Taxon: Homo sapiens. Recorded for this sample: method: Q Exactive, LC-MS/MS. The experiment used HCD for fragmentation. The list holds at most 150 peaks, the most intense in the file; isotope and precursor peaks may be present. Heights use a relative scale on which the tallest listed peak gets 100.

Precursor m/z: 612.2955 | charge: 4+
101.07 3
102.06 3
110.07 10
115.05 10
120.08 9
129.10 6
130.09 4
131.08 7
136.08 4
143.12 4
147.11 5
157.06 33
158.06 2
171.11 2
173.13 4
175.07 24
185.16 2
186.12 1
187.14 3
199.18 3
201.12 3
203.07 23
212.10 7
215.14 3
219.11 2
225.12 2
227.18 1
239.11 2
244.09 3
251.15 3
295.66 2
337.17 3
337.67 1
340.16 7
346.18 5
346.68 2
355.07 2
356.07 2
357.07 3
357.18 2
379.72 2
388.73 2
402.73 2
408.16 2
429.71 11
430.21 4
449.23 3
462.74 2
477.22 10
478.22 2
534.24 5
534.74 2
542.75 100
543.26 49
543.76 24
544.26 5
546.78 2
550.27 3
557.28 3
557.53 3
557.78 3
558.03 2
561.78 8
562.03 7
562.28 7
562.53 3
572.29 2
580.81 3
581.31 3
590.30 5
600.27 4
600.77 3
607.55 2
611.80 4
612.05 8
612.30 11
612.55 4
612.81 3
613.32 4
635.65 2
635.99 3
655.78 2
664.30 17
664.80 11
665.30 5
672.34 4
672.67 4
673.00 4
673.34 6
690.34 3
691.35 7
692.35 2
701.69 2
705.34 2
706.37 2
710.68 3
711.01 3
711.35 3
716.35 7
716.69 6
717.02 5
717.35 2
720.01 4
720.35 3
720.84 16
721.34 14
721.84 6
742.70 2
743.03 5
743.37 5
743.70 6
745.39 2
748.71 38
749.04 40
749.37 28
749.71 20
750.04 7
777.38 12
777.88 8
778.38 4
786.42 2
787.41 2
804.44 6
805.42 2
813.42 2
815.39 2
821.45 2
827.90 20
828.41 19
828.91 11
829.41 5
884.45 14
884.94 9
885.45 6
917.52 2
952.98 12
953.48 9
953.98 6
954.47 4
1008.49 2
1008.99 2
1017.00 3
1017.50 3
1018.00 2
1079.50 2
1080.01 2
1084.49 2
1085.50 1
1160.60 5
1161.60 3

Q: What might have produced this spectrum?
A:
  SDPNQHLTIIQDPEYRRFGC[Carbamidomethyl] [near certain]

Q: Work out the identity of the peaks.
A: y6++ 429.71; y8+ 1084.49; y8++ 542.75; y10++ 664.30; y11++ 720.84; y12++ 777.38; y13++ 827.90; y14++ 884.45; y15++ 952.98; y15+++ 635.65; y16++ 1017.00; y17+++ 716.35; y18+++ 748.71; y18++++ 561.78; b2+ 203.07; y8-NH3++ 534.24; y10-NH3++ 655.78; y16-NH3++ 1008.49; a2+ 175.07; LT-CO internal 187.14; II-CO internal 199.18; PN internal 212.10; LT internal 215.14; II internal 227.18; QD internal 244.09; HL internal 251.15; PNQ internal 340.16; IQD internal 357.18; PNQH internal 477.22; PNQHLT internal 691.35; immonium Q 101.07; immonium E 102.06; immonium H 110.07; immonium F 120.08; immonium Y 136.08; y6++ isotope 430.21; PNQH internal isotope 478.22; y8-NH3++ isotope 534.74; y8++ isotope 543.26; y8++ 2nd isotope 543.76; y8++ 3rd isotope 544.26; y18++++ isotope 562.03; y18++++ 2nd isotope 562.28; y18++++ 3rd isotope 562.53; y15+++ isotope 635.99; y10++ isotope 664.80; y10++ 2nd isotope 665.30; PNQHLT internal isotope 692.35; y11++ isotope 721.34; y11++ 2nd isotope 721.84; y18+++ isotope 749.04; y18+++ 2nd isotope 749.37; y18+++ 3rd isotope 749.71; y12++ isotope 777.88; y12++ 2nd isotope 778.38; y13++ isotope 828.41; y13++ 2nd isotope 828.91; y13++ 3rd isotope 829.41; y14++ isotope 884.94; y14++ 2nd isotope 885.45; y15++ isotope 953.48; y15++ 2nd isotope 953.98; y15++ 3rd isotope 954.47; y16-NH3++ isotope 1008.99; y16++ isotope 1017.50; y16++ 2nd isotope 1018.00